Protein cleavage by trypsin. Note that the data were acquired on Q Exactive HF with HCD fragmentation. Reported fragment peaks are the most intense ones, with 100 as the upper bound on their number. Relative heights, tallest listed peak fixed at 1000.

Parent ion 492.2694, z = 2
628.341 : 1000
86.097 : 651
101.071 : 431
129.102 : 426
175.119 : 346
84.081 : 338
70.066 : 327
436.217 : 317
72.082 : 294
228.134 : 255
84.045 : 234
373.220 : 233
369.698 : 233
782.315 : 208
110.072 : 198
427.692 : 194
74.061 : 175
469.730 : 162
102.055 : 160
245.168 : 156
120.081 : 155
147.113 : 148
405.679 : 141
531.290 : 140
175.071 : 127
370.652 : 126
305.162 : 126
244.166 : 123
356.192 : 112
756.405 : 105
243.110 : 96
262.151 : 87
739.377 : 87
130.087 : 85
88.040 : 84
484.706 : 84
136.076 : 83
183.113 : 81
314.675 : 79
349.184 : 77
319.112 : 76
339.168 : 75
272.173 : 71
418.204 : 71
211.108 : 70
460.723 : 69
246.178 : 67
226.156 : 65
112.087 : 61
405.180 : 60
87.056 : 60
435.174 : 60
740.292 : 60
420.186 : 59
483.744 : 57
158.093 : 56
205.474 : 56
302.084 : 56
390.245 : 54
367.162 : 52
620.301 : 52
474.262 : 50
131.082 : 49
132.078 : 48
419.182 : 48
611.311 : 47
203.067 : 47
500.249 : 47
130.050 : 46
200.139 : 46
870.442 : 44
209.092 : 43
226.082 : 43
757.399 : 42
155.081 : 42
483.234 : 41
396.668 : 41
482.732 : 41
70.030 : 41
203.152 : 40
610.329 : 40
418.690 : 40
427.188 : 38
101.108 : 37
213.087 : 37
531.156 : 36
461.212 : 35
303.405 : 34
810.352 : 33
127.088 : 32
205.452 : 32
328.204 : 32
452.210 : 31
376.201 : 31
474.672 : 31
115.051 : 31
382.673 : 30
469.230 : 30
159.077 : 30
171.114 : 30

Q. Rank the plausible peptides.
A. {"LNQPGTPTR": "high, 99%"}

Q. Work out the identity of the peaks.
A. 628.34 is y6, 86.10 is immonium L/I, 101.07 is immonium Q, 175.12 is y1, 70.07 is immonium P, 436.22 is b4-NH3, 228.13 is b2, 84.05 is immonium Q-NH3, 373.22 is y3, 369.70 is y7-H2O++, 74.06 is immonium T, 531.29 is y5, 356.19 is b3, 756.41 is y7, 739.38 is y7-NH3, 314.68 is y6++, 339.17 is b3-NH3, 211.11 is b2-NH3, 112.09 is immonium R-NH3, 87.06 is immonium N, 158.09 is y1-NH3, 474.26 is y4, 611.31 is b6, 200.14 is a2, 870.44 is y8, 610.33 is y6-H2O

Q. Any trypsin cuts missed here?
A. None present.

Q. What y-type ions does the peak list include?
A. y1, y3, y4, y5, y6, y7 and y8.

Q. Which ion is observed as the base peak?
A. Identity of m/z 628.341: y6 - the last 6 residues (PGTPTR), charge 1+.